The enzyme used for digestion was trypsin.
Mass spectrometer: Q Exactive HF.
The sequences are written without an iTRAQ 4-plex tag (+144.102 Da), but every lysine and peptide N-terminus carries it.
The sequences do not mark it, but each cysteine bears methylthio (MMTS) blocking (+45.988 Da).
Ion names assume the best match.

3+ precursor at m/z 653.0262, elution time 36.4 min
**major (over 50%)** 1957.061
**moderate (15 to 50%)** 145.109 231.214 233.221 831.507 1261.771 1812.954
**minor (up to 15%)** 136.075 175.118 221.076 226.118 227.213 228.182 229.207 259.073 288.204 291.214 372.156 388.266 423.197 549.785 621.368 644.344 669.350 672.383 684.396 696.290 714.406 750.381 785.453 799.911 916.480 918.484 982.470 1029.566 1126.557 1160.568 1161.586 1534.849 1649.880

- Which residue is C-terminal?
  Arginine, symbol R.

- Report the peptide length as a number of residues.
  15 residues in total.

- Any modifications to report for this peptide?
  No.

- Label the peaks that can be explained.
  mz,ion
136.075,imm(Y)
145.109,intact tag
175.118,y1
288.204,y2
423.197,b2
621.368,y5
696.290,b5
750.381,b11++
799.911,b12++
831.507,y7
1126.557,b8
1261.771,y10
1534.849,y13
1649.880,y14
1957.061,prec

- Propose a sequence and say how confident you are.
  YDGTDASKPIYVAIR (near certain, 99%)

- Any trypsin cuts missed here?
  Count: 0.